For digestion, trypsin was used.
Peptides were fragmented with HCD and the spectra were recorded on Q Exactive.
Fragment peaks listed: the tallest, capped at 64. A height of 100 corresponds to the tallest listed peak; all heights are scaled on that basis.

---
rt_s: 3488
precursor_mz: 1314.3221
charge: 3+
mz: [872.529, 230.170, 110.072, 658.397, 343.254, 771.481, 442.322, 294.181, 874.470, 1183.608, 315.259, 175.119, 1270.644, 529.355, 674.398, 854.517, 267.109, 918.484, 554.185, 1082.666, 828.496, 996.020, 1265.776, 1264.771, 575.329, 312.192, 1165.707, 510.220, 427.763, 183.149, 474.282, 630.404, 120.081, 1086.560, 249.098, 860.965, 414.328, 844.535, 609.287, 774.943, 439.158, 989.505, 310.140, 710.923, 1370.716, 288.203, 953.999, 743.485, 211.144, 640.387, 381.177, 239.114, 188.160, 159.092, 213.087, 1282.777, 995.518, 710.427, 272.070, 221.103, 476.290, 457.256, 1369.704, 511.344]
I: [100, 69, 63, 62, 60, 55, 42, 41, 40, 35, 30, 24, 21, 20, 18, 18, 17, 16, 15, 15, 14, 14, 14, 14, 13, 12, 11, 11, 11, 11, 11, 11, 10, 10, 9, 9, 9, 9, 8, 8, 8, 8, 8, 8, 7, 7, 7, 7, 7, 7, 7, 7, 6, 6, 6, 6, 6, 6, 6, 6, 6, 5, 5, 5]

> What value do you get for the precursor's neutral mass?
3939.944 Da, calculated as (m/z − 1.00728) × 3.

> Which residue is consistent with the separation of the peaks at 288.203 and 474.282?
The match is tryptophan (W): gap 186.079, residue mass 186.079.

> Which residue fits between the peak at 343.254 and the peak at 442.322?
The gap equals 99.068 and corresponds to valine (V), which has a residue mass of 99.068.

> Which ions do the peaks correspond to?
  175.119 y1
  288.203 y2
  474.282 y3
  575.329 y4
  674.398 y5
  874.470 y7
  989.505 y8
  1086.560 y9
  1183.608 y10
  1270.644 y11
  1369.704 y12
  343.254 b1
  442.322 b2
  529.355 b3
  658.397 b4
  771.481 b5
  872.529 b6
  1082.666 b8
  1282.777 b10
  710.427 b11^2
  774.943 b12^2
  860.965 b14^2
  918.484 b15^2
  953.999 b16^2
  457.256 y3-NH3
  511.344 b3-H2O
  640.387 b4-H2O
  854.517 b6-H2O
  1165.707 b9-H2O
  1264.771 b10-H2O
  995.518 b17-H2O^2
  315.259 a1
  414.328 a2
  630.404 a4
  743.485 a5
  844.535 a6
  183.149 internal-PL-CO
  211.144 internal-PL
  213.087 internal-PD
  239.114 internal-HE-CO
  249.098 internal-HE-H2O
  267.109 internal-HE
  294.181 internal-LTP-H2O
  310.140 internal-PPD
  312.192 internal-LTP
  381.177 internal-PPDA
  439.158 internal-HEGD
  510.220 internal-PPDAE
  609.287 internal-PPDAEV
  110.072 imm H
  120.081 imm F
  159.092 imm W
  230.170 tag ion
  710.923 b11^2 13C
  996.020 b17-H2O^2 13C
  1265.776 b10-H2O 13C
  1370.716 y12 13C

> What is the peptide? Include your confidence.
1) (+229.16)-LVSELTPLTVHEGDDATFQC(+57.02)EVSPPDAEVTWLR: 99%

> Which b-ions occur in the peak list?
b1, b2, b3, b4, b5, b6, b8, b10, b11, b12, b14, b15 and b16.

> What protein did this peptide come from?
Obscurin-like protein 1 (Obsl1, D3YYU8), residues 1270 to 1302.